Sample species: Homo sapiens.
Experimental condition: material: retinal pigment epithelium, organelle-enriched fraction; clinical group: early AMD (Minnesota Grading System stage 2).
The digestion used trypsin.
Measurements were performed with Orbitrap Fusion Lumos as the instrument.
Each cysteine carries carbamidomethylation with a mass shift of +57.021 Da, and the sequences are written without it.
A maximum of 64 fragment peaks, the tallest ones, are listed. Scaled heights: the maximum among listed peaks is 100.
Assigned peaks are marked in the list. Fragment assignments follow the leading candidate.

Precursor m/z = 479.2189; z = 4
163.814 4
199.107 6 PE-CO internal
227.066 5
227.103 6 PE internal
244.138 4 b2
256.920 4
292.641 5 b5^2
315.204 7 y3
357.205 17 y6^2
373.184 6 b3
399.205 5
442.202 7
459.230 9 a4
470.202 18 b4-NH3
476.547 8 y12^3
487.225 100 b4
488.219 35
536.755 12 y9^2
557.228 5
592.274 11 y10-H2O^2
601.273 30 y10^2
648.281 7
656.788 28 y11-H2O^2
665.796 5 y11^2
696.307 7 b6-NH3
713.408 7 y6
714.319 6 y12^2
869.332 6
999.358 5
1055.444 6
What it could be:
1) SRENPEEDEDQRNPAK 99%
Modified residues: none | Precursor error: -2.4 ppm | Explained intensity: 77% | Backbone bonds with an ion: 8 of 15 | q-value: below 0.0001 | From protein: Sterol O-acyltransferase 1 (SOAT1, P35610) | Organism: Homo sapiens